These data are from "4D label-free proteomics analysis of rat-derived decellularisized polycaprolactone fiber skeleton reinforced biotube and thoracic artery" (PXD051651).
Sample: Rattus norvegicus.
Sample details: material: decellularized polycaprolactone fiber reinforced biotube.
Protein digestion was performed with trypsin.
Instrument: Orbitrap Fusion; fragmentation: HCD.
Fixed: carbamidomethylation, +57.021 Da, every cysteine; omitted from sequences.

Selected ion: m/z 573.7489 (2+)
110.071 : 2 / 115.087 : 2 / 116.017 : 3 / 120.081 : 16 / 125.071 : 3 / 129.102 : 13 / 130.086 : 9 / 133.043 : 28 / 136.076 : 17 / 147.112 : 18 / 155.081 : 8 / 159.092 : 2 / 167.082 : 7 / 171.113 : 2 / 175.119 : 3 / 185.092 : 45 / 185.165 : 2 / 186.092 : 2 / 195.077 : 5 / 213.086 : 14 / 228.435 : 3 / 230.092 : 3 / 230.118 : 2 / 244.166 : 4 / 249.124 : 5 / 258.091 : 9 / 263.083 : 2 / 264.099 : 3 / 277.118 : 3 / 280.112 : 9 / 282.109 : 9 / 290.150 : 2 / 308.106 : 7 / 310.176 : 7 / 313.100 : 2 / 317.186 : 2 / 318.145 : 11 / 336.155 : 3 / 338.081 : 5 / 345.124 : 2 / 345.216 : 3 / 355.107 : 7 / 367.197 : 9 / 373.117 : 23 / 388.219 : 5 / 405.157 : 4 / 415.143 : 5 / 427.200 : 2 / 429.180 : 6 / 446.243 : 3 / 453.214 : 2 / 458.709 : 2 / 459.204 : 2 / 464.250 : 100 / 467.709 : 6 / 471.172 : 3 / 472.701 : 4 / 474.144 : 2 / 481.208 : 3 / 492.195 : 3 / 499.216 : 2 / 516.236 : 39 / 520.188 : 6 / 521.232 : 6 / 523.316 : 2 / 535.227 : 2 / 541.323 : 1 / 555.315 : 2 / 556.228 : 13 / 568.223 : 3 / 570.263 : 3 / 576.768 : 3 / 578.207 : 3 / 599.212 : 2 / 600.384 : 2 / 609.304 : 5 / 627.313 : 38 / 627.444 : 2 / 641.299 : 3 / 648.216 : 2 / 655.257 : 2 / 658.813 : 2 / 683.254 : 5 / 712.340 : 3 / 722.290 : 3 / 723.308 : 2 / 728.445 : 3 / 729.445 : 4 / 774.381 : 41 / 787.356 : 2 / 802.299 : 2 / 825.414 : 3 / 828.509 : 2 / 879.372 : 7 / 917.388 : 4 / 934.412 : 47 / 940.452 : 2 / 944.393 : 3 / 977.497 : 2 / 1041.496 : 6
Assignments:
mz,ion
147.11,y1 +K
310.18,y2 +Y
367.20,y3 +G
464.25,y4 +P
627.31,y5 +Y
774.38,y6 +F
934.41,y7 +C
467.71,y7++
516.24,y8++ +P
213.09,b2 +DP
373.12,b3 +C
520.19,b4 +F
683.25,b5 +Y
129.10,y1-H2O
130.09,y1-NH3
446.24,y4-H2O
917.39,y7-NH3
195.08,b2-H2O
355.11,b3-H2O
185.09,a2
345.12,a3
655.26,a5
155.08,internal-PG
258.09,internal-PC
280.11,internal-CF-CO
308.11,internal-CF
318.15,internal-YPG
405.16,internal-PCF
471.17,internal-CFY
481.21,internal-YPGY
568.22,internal-PCFY
120.08,immonium F
133.04,immonium C(cam)
136.08,immonium Y
Candidates:
  DPCFYPGYK, 0.99
PTMs: only the fixed ones
Formula: C54H71N11O15S
Calculated mass: 1145.4852 Da
Precursor error: -1.7 ppm
Backbone bonds with an ion: 8 of 8
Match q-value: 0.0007
Source protein: Ectonucleoside triphosphate diphosphohydrolase 1 (Entpd1, P97687)
Protein's organism: Rattus norvegicus
Observed mass: 1145.483 Da
Likely co-fragmented peptide: FEEFQTDLAAHEER (3+), giving y1 175.12, b2 277.12, y4 570.26, y5 641.30, y6 712.34, y8 940.45, y9 1041.50